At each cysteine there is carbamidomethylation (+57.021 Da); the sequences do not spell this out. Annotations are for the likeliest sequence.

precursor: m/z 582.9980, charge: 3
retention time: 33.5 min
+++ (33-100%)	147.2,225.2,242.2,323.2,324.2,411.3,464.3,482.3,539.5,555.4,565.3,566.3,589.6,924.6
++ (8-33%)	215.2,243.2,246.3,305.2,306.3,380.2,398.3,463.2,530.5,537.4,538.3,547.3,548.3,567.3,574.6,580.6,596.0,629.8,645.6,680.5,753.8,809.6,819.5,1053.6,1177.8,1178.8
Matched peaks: {"y1 +K": 147.2, "y2 +V": 246.3, "y8": 924.6, "y8^2": 463.2, "y11 +PGV": 1177.8, "y11^2": 589.6, "y14^2 +AEK": 753.8, "b2 +LQ": 242.2, "b11^2": 596.0, "b12^2 +V": 645.6, "y11-H2O^2": 580.6, "b2-NH3": 225.2, "y5-H2O or y15-H2O^3": 539.5, "y11 iso1": 1178.8}
Possible identities:
#1 LQAEKPGVHDDVVLVK, probability 99%
PTMs: none | Formula: C78H131N21O24 | Monoisotopic mass: 1745.9676 Da | Precursor error: +2.6 ppm | Share of listed intensity explained: 37% | From protein: 2-oxoglutarate dehydrogenase subunit, putative (Tb11.47.0004, Q387A7) | Organism: Trypanosoma brucei | Precursor neutral mass: 1745.972 Da | Order not fixed by the main ion series: L1-Q2, A3-K5, P6-V8, H9-D11, V13-L14

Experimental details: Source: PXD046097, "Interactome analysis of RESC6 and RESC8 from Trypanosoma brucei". The sample derives from Trypanosoma brucei. Recorded for this sample: strain: procyclic form 29-13; material: mitochondrial extract; extract: streptavidin pulldown of biotinylated proteins; genotype: RESC8-TurboID, RESC14 RNAi. Digestion protease: trypsin. Acquired on Orbitrap Fusion Lumos with HCD. Expect fragment mass errors of up to 0.5 m/z.